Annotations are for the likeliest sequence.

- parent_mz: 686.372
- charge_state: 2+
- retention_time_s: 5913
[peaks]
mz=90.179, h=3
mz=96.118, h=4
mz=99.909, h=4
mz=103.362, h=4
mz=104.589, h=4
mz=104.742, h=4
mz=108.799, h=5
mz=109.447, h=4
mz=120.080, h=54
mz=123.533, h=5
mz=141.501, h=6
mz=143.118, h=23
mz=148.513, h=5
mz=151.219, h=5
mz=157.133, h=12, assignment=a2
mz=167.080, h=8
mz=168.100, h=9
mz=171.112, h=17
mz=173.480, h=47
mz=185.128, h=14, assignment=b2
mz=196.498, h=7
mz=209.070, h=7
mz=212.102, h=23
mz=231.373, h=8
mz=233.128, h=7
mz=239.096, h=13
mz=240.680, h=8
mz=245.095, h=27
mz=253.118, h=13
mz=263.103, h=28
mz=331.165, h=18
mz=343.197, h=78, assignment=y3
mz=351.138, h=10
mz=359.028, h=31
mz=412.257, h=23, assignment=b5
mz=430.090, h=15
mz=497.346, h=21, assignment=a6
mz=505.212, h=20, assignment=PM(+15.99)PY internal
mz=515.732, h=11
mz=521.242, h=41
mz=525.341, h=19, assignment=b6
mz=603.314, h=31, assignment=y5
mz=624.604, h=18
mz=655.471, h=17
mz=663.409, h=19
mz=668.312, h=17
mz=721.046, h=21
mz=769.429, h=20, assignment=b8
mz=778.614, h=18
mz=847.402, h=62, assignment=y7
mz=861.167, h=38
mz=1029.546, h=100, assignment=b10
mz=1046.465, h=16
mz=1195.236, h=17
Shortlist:
- ALIGGLPM(+15.99)PYPNL | 90%
Modified residues: oxidation on M8
Formula: C64H102N14O17S
Calculated mass: 1370.7268 Da
Share of listed intensity explained: 38%
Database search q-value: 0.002
From protein: Nuclear inhibitor of protein phosphatase 1 (PPP1R8, Q12972)
Taxon: Homo sapiens

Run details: Taxonomy: Homo sapiens. Sample details: run type: fraction series; strain: SK-N-MC expressing HLA-A*02:01; material: cells; health: Ewing sarcoma; treatment: untreated; extract: HLA class I peptides (bb7.2 immunoprecipitation); fraction: 10. No protease step here; the peptides were measured undigested. Analysis was carried out on Orbitrap Fusion.